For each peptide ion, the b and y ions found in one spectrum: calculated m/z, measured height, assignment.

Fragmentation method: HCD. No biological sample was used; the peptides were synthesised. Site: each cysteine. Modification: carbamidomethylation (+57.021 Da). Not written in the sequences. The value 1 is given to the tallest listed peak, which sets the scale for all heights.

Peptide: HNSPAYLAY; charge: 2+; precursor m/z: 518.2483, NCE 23
(182.081,0.700) (y1+)
(252.109,0.020) (b2+)
(253.118,0.560) (y2+)
(254.119,0.050) (b5++)
(335.651,0.270) (b6++)
(339.141,0.030) (b3+)
(366.202,0.060) (y3+)
(392.193,0.910) (b7++)
(427.711,0.320) (b8++)
(507.231,0.150) (b5+)
(529.266,0.010) (y4+)
(670.294,0.950) (b6+)
(783.378,1.000) (b7+)
(784.388,0.330) (y7+)
(854.416,0.720) (b8+)

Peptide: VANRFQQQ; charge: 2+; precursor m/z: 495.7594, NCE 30
(147.076,0.870) (y1+)
(171.113,0.480) (b2+)
(275.135,0.170) (y2+)
(285.156,0.030) (b3+)
(294.666,0.010) (b5++)
(358.696,0.140) (b6++)
(422.725,0.120) (b7++)
(441.257,0.350) (b4+)
(446.225,0.030) (y7++)
(550.262,0.030) (y4+)
(588.325,0.230) (b5+)
(706.363,0.080) (y5+)
(716.384,1.000) (b6+)
(820.406,0.720) (y6+)
(844.442,0.670) (b7+)
(891.443,0.460) (y7+)

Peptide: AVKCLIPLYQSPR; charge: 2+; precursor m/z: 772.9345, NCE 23
(272.172,0.010) (y2+)
(299.208,0.040) (b3+)
(359.204,0.040) (y3+)
(459.238,0.090) (b4+)
(487.262,0.030) (y4+)
(572.323,0.120) (b5+)
(650.326,0.020) (y5+)
(685.407,0.480) (b6+)
(687.882,0.350) (y11++)
(737.416,0.020) (y12++)
(860.462,1.000) (y7+)
(895.543,0.010) (b8+)
(973.547,0.170) (y8+)
(1058.607,0.010) (b9+)
(1086.631,0.110) (y9+)
(1186.665,0.010) (b10+)
(1246.661,0.180) (y10+)

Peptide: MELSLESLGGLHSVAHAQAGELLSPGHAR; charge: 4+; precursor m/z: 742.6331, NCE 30
(175.119,0.030) (y1+)
(261.090,1.000) (b2+)
(269.148,0.190) (y5++)
(312.664,0.040) (y6++)
(374.174,0.060) (b3+)
(461.206,0.050) (b4+)
(537.289,0.460) (y5+)
(618.328,0.030) (y12++)
(624.321,0.550) (y6+)
(689.028,0.040) (y21+++)
(722.376,0.100) (y14++)
(726.722,0.060) (y22+++)
(737.405,0.360) (y7+)
(744.376,0.050) (b22+++)
(755.733,0.230) (y23+++)
(798.747,0.280) (y24+++)
(836.442,0.270) (y25+++)
(850.489,0.160) (y8+)
(850.945,0.130) (y17++)
(865.453,0.440) (y26+++)
(903.147,0.410) (y27+++)
(919.474,0.290) (y18++)
(946.161,0.110) (y28+++)
(979.532,0.050) (y9+)
(1004.527,0.140) (y20++)
(1033.038,0.470) (y21++)
(1036.553,0.370) (y10+)
(1059.518,0.120) (b21++)
(1089.580,0.140) (y22++)
(1107.591,0.240) (y11+)
(1133.096,0.220) (y23++)
(1197.617,0.110) (y24++)
(1235.649,0.140) (y12+)
(1306.686,0.050) (y13+)

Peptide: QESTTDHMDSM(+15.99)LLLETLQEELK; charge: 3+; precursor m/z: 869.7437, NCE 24
(147.113,0.177) (y1+)
(258.108,0.074) (b2+)
(260.197,0.088) (y2+)
(389.239,0.088) (y3+)
(518.282,0.132) (y4+)
(608.345,0.059) (y10++)
(640.232,0.103) (b11++)
(646.341,0.221) (y5+)
(696.774,0.412) (b12++)
(753.316,0.471) (b13++)
(759.425,0.294) (y6+)
(809.858,0.147) (b14++)
(860.472,0.515) (y7+)
(874.379,0.103) (b15++)
(989.515,1.000) (y8+)
(1102.599,0.691) (y9+)
(1175.561,0.103) (y20++)
(1215.683,0.397) (y10+)
(1279.457,0.059) (b11+)
(1328.767,0.074) (y11+)
(1392.541,0.088) (b12+)

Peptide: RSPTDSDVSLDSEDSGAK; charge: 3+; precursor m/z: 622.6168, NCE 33
(147.113,0.030) (y1+)
(218.150,0.030) (y2+)
(244.140,0.040) (b2+)
(275.171,0.050) (y3+)
(362.203,0.160) (y4+)
(380.167,0.030) (b7++)
(442.241,0.040) (b4+)
(473.217,0.090) (b9++)
(477.230,0.090) (y5+)
(557.268,0.160) (b5+)
(606.273,0.070) (y6+)
(644.300,0.060) (b6+)
(693.305,0.270) (y7+)
(759.327,1.000) (b7+)
(808.332,0.590) (y8+)
(858.395,0.190) (b8+)
(921.416,0.180) (y9+)
(945.427,0.190) (b9+)
(1008.448,0.300) (y10+)
(1107.516,0.020) (y11+)

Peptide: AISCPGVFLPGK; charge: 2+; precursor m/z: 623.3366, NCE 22
(147.113,0.010) (y1+)
(185.128,0.270) (b2+)
(204.134,0.030) (y2+)
(272.160,0.080) (b3+)
(301.187,0.590) (y3+)
(407.745,0.100) (y8++)
(414.271,0.090) (y4+)
(432.191,0.130) (b4+)
(487.760,0.190) (y9++)
(531.276,0.410) (y10++)
(561.340,0.100) (y5+)
(587.818,0.040) (y11++)
(660.408,0.020) (y6+)
(685.334,0.050) (b7+)
(717.429,0.040) (y7+)
(814.482,1.000) (y8+)
(832.402,0.080) (b8+)
(945.486,0.230) (b9+)
(974.513,0.120) (y9+)
(1042.539,0.010) (b10+)
(1061.545,0.620) (y10+)

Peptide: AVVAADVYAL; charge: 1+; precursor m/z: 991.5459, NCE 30
(171.113,0.300) (b2+)
(270.181,0.520) (b3+)
(341.218,0.450) (b4+)
(412.255,0.200) (b5+)
(527.282,1.000) (b6+)
(626.351,0.230) (b7+)
(789.414,0.060) (b8+)
(860.451,0.030) (b9+)

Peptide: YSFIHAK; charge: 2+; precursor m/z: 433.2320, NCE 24
(147.113,0.080) (y1+)
(218.150,0.100) (y2+)
(251.103,0.420) (b2+)
(308.184,0.100) (y5++)
(351.700,0.080) (y6++)
(355.209,0.170) (y3+)
(398.171,0.030) (b3+)
(468.293,0.200) (y4+)
(511.255,0.010) (b4+)
(615.361,0.980) (y5+)
(648.314,0.050) (b5+)
(702.393,1.000) (y6+)
(719.351,0.040) (b6+)

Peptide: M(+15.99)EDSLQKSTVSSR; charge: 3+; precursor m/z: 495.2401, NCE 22
(175.119,0.010) (y1+)
(224.629,0.050) (y4++)
(262.151,0.020) (y2+)
(277.085,0.170) (b2+)
(318.669,0.020) (y6++)
(349.183,0.370) (y3+)
(382.717,0.160) (y7++)
(392.112,0.090) (b3+)
(424.695,0.040) (b7++)
(446.746,0.100) (y8++)
(448.251,0.480) (y4+)
(468.211,0.160) (b8++)
(479.144,0.060) (b4+)
(503.288,0.120) (y9++)
(518.734,0.060) (b9++)
(546.804,0.300) (y10++)
(549.299,0.270) (y5+)
(568.269,0.040) (b10++)
(592.228,0.060) (b5+)
(604.318,1.000) (y11++)
(636.331,0.370) (y6+)
(668.839,0.340) (y12++)
(720.287,0.130) (b6+)
(764.426,0.070) (y7+)
(848.382,0.020) (b7+)
(1036.462,0.010) (b9+)

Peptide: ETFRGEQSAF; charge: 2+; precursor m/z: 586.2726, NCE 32
(166.086,1.000) (y1+)
(231.098,0.040) (b2+)
(237.123,0.250) (y2+)
(324.155,0.030) (y3+)
(424.698,0.030) (b7++)
(468.215,0.080) (b8++)
(534.267,0.050) (b4+)
(591.289,0.060) (b5+)
(720.331,0.270) (b6+)
(794.379,0.030) (y7+)
(848.390,0.320) (b7+)
(935.422,0.400) (b8+)
(941.448,0.100) (y8+)
(1006.459,0.400) (b9+)

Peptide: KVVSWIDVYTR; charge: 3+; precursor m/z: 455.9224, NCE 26
(175.119,0.050) (y1+)
(220.119,0.020) (y3++)
(269.653,0.030) (y4++)
(276.167,0.090) (y2+)
(300.679,0.030) (b5++)
(327.239,0.080) (b3+)
(383.708,0.010) (y6++)
(414.271,0.040) (b4+)
(439.230,0.530) (y3+)
(538.298,0.270) (y4+)
(600.350,0.590) (b5+)
(653.325,1.000) (y5+)
(713.434,0.070) (b6+)
(766.409,0.050) (y6+)
(828.461,0.220) (b7+)
(927.530,0.020) (b8+)

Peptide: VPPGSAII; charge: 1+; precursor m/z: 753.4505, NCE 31
(197.128,0.210) (b2+)
(294.181,0.010) (b3+)
(351.203,0.020) (b4+)
(438.235,0.030) (b5+)
(509.272,0.130) (b6+)
(557.329,0.160) (y6+)
(622.356,0.230) (b7+)
(654.382,1.000) (y7+)

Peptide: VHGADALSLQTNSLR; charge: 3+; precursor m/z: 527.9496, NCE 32
(175.119,0.120) (y1+)
(237.135,0.160) (b2+)
(288.203,0.060) (y2+)
(294.156,0.040) (b3+)
(295.666,0.020) (y5++)
(359.696,0.020) (y6++)
(365.193,0.040) (b4+)
(375.235,0.130) (y3+)
(376.190,0.060) (b8++)
(416.238,0.010) (y7++)
(480.220,0.080) (b5+)
(489.278,0.300) (y4+)
(547.285,0.020) (b11++)
(551.257,0.610) (b6+)
(590.326,1.000) (y5+)
(664.341,0.370) (b7+)
(718.384,0.870) (y6+)
(751.373,0.360) (b8+)
(831.468,0.170) (y7+)
(864.457,0.070) (b9+)
(918.500,0.200) (y8+)
(992.516,0.020) (b10+)